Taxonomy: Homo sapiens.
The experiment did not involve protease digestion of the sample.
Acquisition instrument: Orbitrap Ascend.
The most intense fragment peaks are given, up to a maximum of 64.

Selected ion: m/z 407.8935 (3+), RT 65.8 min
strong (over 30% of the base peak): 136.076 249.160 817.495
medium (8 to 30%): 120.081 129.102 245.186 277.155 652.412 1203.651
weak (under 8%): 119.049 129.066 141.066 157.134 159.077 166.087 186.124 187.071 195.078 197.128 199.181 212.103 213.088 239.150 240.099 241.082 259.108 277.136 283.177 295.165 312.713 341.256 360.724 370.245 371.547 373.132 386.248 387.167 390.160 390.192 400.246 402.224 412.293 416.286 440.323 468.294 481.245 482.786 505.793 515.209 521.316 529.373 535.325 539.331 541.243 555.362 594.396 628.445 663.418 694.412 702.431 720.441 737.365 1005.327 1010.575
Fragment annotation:
120.081 → Imm-F
166.087 → y1
240.099 → b2-18
241.082 → b2-17
283.177 → int. PGK
360.724 → y7^2
370.245 → int. GKAL
387.167 → b3-18
468.294 → int. PGKGK
482.786 → y9^2
535.325 → y5
539.331 → int. PGKGKA
541.243 → b5-18
663.418 → y6
720.441 → y7
817.495 → y8
ID: QEFPGKGKALF
Chance of being right: 0.99
Elemental formula: C58H88N14O15; Explained intensity: 27%; Bonds covered: 6 of 10; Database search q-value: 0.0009; Neutral mass: 1220.659 Da